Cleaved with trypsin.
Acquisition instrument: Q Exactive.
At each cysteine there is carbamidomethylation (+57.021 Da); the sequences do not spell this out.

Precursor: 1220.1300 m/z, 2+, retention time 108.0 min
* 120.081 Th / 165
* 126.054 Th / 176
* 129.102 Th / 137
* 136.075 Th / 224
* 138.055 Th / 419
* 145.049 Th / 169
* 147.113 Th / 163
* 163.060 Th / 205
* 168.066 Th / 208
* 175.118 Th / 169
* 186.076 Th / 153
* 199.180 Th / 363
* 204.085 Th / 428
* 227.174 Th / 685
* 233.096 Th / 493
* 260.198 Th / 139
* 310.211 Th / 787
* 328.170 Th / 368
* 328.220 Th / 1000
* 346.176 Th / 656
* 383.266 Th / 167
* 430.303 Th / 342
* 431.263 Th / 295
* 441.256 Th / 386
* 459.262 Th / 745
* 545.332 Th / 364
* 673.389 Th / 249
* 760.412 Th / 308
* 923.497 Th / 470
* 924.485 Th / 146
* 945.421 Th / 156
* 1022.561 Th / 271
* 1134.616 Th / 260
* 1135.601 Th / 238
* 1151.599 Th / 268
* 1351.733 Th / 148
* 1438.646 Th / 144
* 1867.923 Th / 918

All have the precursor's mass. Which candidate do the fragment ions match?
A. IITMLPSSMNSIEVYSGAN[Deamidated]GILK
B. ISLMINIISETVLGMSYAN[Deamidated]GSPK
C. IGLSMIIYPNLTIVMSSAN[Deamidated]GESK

IITMLPSSMNSIEVYSGAN[Deamidated]GILK, labeled A.

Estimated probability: 99%
Explained peaks: b3 = 328.220; y18 = 1867.923; b3-H2O = 310.211; b4 = 459.262; b2 = 227.174; int(TM) = 233.096; y9 = 923.497; b4-H2O = 441.256; y5 = 545.332; a2 = 199.180; y4 = 430.303; y8 = 760.412; y10 = 1022.561; y11 = 1151.599; y7 = 673.389; imm. Y = 136.075; y1 = 147.113; y13 = 1351.733; y2 = 260.198; y1-H2O = 129.102